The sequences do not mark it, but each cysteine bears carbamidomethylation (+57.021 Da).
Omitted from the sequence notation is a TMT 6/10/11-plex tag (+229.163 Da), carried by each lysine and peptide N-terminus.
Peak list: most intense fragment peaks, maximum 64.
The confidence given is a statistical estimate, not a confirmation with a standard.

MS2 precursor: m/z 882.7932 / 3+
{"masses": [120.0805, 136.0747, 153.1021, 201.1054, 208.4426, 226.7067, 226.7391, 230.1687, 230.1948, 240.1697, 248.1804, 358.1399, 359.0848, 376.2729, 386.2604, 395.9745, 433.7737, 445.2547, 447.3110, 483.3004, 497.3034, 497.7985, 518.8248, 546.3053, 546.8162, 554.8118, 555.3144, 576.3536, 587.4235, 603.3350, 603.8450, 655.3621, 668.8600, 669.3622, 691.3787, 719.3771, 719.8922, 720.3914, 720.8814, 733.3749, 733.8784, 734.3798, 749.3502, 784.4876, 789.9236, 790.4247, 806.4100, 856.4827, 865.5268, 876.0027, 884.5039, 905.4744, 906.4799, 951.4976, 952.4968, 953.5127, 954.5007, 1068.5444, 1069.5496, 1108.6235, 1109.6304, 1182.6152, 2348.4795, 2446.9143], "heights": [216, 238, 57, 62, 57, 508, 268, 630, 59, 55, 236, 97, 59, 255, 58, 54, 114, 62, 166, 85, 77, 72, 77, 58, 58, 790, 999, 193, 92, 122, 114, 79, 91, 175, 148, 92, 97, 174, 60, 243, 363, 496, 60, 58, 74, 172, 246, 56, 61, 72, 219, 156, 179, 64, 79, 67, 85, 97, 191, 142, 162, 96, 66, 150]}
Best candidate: KFMQDPMEIYVDDEAK
Chance of being right: 99%
Next best: -
Molecular formula: C110[13C]12H191N22[15N]3O35S2
Calculated monoisotopic mass: 2645.3689 Da
Error: -4.2 ppm
Share of listed intensity explained: 63%
Neutral mass: 2645.358 Da
Order taken from the database: F2-M3
Fragment matches:
m/z 555.3144: b5++ iso1
m/z 554.8118: b5++
m/z 230.1687: tag ion
m/z 734.3798: b8++ iso2
m/z 733.8784: b8++ iso1
m/z 376.2729: y1+
m/z 806.4100: y5+
m/z 733.3749: b8++
m/z 136.0747: Imm-Y
m/z 120.0805: Imm-F
m/z 576.3536: y3+
m/z 906.4799: y6+ iso1
m/z 447.3110: y2+
m/z 1109.6304: b5+ iso1
m/z 905.4744: y6+
m/z 691.3787: y4+
m/z 1108.6235: b5+
m/z 603.3350: b6++
m/z 603.8450: b6++ iso1
m/z 358.1399: int(PME)
m/z 1068.5444: y7+
m/z 587.4235: b1+
m/z 668.8600: b7++
m/z 497.3034: b4++
m/z 789.9236: b9++
m/z 497.7985: b4++ iso1
m/z 865.5268: b3+
m/z 546.8162: b5-NH3++ iso1
m/z 546.3053: b5-NH3++

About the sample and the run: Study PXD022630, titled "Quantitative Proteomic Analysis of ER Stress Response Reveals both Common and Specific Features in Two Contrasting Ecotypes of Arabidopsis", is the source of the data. The sample was obtained from Arabidopsis thaliana. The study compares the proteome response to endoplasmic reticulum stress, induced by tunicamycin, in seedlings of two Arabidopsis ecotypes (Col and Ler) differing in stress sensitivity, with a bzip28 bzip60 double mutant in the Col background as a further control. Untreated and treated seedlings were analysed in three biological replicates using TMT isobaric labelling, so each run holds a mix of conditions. Conditions of this sample: material: whole seedlings. The digesting enzyme was trypsin. Setup: Q Exactive, HCD.